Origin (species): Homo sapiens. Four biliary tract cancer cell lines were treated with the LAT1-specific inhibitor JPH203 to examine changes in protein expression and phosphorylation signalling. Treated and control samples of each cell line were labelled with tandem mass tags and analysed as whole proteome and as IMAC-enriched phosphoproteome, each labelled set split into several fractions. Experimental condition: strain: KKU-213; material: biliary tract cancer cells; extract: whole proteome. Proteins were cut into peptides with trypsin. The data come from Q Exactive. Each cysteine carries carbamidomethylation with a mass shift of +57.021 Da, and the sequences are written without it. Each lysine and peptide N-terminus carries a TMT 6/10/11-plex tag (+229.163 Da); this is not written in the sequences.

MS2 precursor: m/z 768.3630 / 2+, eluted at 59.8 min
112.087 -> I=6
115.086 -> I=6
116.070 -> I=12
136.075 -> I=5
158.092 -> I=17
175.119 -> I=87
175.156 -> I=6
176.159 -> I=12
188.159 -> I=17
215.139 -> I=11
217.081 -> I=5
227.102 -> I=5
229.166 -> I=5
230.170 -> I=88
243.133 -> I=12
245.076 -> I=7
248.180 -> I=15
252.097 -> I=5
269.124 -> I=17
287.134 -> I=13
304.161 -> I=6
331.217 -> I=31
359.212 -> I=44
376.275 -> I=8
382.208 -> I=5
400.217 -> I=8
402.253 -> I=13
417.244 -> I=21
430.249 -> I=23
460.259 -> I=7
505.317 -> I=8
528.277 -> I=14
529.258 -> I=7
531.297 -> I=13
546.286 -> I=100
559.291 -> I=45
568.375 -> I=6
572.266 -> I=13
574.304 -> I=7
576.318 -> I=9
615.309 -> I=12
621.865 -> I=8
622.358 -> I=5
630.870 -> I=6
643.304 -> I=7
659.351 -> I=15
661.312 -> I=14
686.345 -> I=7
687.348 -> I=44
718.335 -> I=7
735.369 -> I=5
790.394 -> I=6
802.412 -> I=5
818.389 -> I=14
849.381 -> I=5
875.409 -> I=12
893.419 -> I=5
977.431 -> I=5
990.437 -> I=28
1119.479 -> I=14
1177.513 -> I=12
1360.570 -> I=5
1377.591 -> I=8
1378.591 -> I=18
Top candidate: EAEQMGN(+0.98)ELER
Estimated confidence: 99%
Not ruled out: -
Elemental formula: C59[13C]4H103N16[15N]O25S; Calculated monoisotopic mass: 1534.7136 Da; Explained intensity: 75%; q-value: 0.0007; Protein match: Nuclear mitotic apparatus protein 1 (NUMA1, Q14980); Taxon: Homo sapiens; Residues the ladder does not order: none
Interpreted peaks:
112.087 -> I=6 = R-NH3 immonium
115.086 -> I=6 = n/a
116.070 -> I=12 = n/a
136.075 -> I=5 = n/a
158.092 -> I=17 = y1-NH3
175.119 -> I=87 = y1
175.156 -> I=6 = n/a
176.159 -> I=12 = n/a
188.159 -> I=17 = n/a
215.139 -> I=11 = EL-CO internal
217.081 -> I=5 = N(+0.98)E-CO internal
227.102 -> I=5 = n/a
229.166 -> I=5 = n/a
230.170 -> I=88 = cleaved tag
243.133 -> I=12 = EL internal
245.076 -> I=7 = N(+0.98)E internal
248.180 -> I=15 = n/a
252.097 -> I=5 = n/a
269.124 -> I=17 = n/a
287.134 -> I=13 = y2-NH3
304.161 -> I=6 = y2
331.217 -> I=31 = a1
359.212 -> I=44 = b1
376.275 -> I=8 = n/a
382.208 -> I=5 = n/a
400.217 -> I=8 = y3-NH3
402.253 -> I=13 = a2
417.244 -> I=21 = y3
430.249 -> I=23 = b2
460.259 -> I=7 = n/a
505.317 -> I=8 = n/a
528.277 -> I=14 = y4-H2O
529.258 -> I=7 = y4-NH3
531.297 -> I=13 = a3
546.286 -> I=100 = y4
559.291 -> I=45 = b3
568.375 -> I=6 = n/a
572.266 -> I=13 = n/a
574.304 -> I=7 = n/a
576.318 -> I=9 = n/a
615.309 -> I=12 = n/a
621.865 -> I=8 = n/a
622.358 -> I=5 = n/a
630.870 -> I=6 = n/a
643.304 -> I=7 = y5-H2O
659.351 -> I=15 = a4
661.312 -> I=14 = y5
686.345 -> I=7 = n/a
687.348 -> I=44 = b4
718.335 -> I=7 = y6
735.369 -> I=5 = n/a
790.394 -> I=6 = a5
802.412 -> I=5 = n/a
818.389 -> I=14 = b5
849.381 -> I=5 = y7
875.409 -> I=12 = b6
893.419 -> I=5 = n/a
977.431 -> I=5 = y8
990.437 -> I=28 = b7
1119.479 -> I=14 = b8
1177.513 -> I=12 = y10
1360.570 -> I=5 = n/a
1377.591 -> I=8 = n/a
1378.591 -> I=18 = n/a